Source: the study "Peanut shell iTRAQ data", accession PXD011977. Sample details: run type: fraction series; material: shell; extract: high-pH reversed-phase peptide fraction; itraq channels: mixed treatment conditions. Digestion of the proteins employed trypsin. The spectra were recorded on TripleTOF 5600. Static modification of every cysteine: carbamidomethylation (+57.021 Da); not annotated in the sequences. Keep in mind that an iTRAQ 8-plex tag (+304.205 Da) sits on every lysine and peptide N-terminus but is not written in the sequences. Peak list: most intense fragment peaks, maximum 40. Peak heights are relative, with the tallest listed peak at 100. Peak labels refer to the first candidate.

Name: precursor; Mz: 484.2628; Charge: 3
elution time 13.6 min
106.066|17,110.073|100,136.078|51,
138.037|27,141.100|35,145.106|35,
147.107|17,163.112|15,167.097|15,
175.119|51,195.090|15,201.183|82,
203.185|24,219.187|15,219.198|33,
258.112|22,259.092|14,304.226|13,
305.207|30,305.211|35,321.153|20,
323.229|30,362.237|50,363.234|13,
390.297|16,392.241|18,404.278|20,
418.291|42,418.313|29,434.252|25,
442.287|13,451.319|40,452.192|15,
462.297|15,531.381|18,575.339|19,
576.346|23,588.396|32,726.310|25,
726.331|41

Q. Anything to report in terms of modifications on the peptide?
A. No, there is none to report.

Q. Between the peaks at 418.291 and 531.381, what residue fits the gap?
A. That is a gap of 113.090, so it matches leucine or isoleucine (L/I) (residue mass 113.084).

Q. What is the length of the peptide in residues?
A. 10 residues in total.

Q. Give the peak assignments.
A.
175.119 → y1+
726.331 → y6+
418.291 → b1+
531.381 → b2+
588.396 → b3+
363.234 → b4++
321.153 → y2-NH3+
452.192 → y3-NH3+
390.297 → a1+
110.073 → Imm-H
136.078 → Imm-Y
305.211 → tag ion

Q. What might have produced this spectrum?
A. LLGHGEAMYR (confidence 98%)